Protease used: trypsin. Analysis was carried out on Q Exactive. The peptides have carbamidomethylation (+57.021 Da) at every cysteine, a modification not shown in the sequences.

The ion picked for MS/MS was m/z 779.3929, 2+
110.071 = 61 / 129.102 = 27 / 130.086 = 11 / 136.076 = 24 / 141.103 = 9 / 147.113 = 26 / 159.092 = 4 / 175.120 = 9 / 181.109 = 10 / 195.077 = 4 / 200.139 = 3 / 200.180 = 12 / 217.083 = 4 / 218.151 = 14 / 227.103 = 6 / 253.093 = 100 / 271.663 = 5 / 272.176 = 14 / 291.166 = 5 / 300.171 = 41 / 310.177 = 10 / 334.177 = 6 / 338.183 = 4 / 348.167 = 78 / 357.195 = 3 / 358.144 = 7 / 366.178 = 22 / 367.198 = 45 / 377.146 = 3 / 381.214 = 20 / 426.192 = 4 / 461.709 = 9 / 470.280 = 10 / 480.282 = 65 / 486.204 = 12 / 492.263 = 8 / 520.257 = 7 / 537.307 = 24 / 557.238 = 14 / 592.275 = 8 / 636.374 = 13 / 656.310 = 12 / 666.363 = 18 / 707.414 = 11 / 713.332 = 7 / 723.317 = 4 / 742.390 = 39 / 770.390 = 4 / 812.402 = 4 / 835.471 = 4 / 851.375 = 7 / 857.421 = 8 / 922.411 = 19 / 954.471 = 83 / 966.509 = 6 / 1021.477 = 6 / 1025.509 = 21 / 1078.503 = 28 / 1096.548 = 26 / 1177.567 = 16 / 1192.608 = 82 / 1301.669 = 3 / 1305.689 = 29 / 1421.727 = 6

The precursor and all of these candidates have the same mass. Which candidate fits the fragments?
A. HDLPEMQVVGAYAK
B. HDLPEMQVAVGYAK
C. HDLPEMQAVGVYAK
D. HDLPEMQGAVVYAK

Answer: C
Number of matched b and y ions: 15 for A, 17 for B, 22 for C and 17 for D.

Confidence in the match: 0.99
Labelled peaks: H immonium = 110.071; y1-H2O = 129.102; y1-NH3 = 130.086; Y immonium = 136.076; y1 = 147.113; y2-H2O = 200.139; y2 = 218.151; internal-PE = 227.103; b2 = 253.093; internal-VYA = 334.177; a3 = 338.183; b3-H2O = 348.167; internal-PEM = 358.144; b3 = 366.178; y3 = 381.214; b7 2+ = 426.192; b8 2+ = 461.709; y4 = 480.282; internal-PEMQ = 486.204; y5 = 537.307; internal-PEMQA = 557.238; b5 = 592.275; y6 = 636.374; internal-PEMQAV = 656.310; y7 = 707.414; b6 = 723.317; precursor-H2O 2+ = 770.390; y8 = 835.471; b7 = 851.375; b8 = 922.411; y9 = 966.509; b9 = 1021.477; b10 = 1078.503; b11 = 1177.567; y11 = 1192.608; y12 = 1305.689
Probable co-eluting peptide: TDSGTAAPDGLYAYR, charge 2, m/z 779.36; its peaks: y1 = 175.120; b2 = 217.083; y6 = 742.390; y7 = 857.421; y8 = 954.471; y9 = 1025.509; y10 = 1096.548